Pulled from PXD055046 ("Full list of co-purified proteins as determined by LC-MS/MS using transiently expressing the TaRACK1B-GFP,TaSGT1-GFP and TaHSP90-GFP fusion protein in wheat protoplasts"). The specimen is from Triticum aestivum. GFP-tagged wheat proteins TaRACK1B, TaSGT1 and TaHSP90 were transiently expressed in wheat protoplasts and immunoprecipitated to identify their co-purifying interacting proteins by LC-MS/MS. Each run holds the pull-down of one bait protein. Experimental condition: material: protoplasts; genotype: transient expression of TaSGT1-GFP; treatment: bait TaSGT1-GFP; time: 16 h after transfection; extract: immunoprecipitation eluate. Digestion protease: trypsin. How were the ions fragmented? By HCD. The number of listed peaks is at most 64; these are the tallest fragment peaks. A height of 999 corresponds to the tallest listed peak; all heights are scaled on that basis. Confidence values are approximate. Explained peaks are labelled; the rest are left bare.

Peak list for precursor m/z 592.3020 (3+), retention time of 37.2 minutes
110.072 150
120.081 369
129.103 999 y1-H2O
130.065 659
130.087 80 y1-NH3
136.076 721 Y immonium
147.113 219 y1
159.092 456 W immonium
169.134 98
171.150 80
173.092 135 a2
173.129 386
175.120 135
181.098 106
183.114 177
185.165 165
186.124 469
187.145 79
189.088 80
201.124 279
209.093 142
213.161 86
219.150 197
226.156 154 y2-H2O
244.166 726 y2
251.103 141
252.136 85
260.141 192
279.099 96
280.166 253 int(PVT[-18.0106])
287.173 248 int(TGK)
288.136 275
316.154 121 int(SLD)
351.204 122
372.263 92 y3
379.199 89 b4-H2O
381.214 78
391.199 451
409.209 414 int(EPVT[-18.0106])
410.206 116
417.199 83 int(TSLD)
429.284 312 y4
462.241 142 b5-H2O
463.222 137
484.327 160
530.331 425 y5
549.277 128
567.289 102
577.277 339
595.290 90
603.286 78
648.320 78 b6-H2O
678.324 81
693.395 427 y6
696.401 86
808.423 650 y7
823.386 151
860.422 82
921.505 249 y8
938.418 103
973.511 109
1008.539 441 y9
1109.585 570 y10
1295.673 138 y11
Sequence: AEPVT[-18.0106]WTSLDYTGKPK
Conf.: 50%
Other possibilities: AE[-18.0106]PVTWTSLDYTGKPK (confidence 40%)
Positional isomers that this scan does not fully resolve.